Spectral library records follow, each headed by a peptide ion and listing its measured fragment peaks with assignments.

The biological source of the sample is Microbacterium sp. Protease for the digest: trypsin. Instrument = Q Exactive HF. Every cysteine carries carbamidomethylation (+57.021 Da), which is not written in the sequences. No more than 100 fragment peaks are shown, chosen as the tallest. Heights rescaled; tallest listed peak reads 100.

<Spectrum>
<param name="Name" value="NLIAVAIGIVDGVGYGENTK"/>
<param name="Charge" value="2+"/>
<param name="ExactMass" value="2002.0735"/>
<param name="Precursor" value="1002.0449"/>
<MZ>147.113 157.133 185.128 200.139 228.134 284.124 341.218 412.255 511.333 548.267 565.337 566.298 582.365 752.472 768.355 924.445 1039.474 1061.559 1138.535 1251.627 1308.644 1421.727 1492.765</MZ>
<int>15 14 44 79 55 12 77 69 19 25 15 18 22 13 54 70 25 15 24 17 100 42 22</int>
<annotation>"y1" "IA-CO internal" "IA internal" "a2" "b2" "" "b3" "b4" "" "y5" "b6-NH3" "" "b6" "b8" "y7" "y9" "y10" "" "y11" "y12" "y13" "y14" "y15"</annotation>
</Spectrum>
Chance of being right: 99%

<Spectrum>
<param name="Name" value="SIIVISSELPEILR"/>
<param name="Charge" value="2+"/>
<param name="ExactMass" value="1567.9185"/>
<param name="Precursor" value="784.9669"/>
<MZ>120.081 129.103 173.129 175.120 185.165 201.124 213.160 314.207 395.270 413.277 456.259 627.387 652.382 740.471 741.469 773.372 869.512 870.523 872.438 956.549 957.544 970.501 1043.576 1044.584 1156.671 1157.664 1256.729</MZ>
<int>29 6 45 23 29 100 26 100 8 28 9 27 7 20 23 6 8 10 9 18 29 9 50 91 22 70 27</int>
<annotation>"" "" "a2" "y1" "IV-CO internal" "b2" "IV internal" "b3" "b4-H2O" "b4" "" "y5" "" "y6" "" "" "y7" "" "" "y8" "" "" "y9" "" "y10" "" ""</annotation>
</Spectrum>
Chance of being right: 99%